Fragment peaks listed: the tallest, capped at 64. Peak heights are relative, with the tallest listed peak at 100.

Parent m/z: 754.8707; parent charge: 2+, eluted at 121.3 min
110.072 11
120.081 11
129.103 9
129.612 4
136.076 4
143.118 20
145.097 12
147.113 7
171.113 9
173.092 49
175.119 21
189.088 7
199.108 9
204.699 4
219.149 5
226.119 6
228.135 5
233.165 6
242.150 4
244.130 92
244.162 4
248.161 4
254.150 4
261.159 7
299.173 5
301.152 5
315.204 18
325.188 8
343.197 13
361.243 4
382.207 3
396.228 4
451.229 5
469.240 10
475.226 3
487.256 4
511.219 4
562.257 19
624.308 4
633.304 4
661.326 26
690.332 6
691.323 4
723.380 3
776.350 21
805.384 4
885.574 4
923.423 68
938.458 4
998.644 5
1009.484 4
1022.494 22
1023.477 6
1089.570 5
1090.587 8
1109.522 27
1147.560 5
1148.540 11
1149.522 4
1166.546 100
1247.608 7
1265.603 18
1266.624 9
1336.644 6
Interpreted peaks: Imm-F at 120.081; internal AV-CO at 143.118; a2+ at 145.097; internal AV at 171.113; b2+ at 173.092; y1+ at 175.119; b3-H2O+ at 226.119; internal AVG at 228.135; internal AAV at 242.150; b3+ at 244.130; internal AAVG at 299.173; internal VSN at 301.152; a4+ at 315.204; b4-H2O+ at 325.188; b4+ at 343.197; b5-H2O+ at 382.207; b6-H2O+ at 469.240; y4+ at 475.226; b6+ at 487.256; y5+ at 562.257; y12-H2O++ at 624.308; y12++ at 633.304; y6+ at 661.326; y7+ at 776.350; y8+ at 923.423; y9+ at 1022.494; y10+ at 1109.522; y11-NH3+ at 1149.522; y11+ at 1166.546; y12-H2O+ at 1247.608; y12+ at 1265.603; y13+ at 1336.644
Proposed sequence: TAAVGSVFDVSNADR
ID confidence: almost certain, 99%
Chemical formula: C63H101N19O24
Calculated monoisotopic mass: 1507.7267 Da
Share of listed intensity explained: 78%
Cleavages seen: 11 of 14
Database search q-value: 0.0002
From protein: Creatine kinase M-type (CKM, P06732)

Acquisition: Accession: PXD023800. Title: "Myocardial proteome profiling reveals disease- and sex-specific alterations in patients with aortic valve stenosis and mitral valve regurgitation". In terms of species, the sample is from Homo sapiens. The sample: run type: pooled QC; method: Q Exactive HF-X, label-free data-dependent acquisition, unfractionated. Proteins were digested with trypsin. Fragmentation technique: HCD.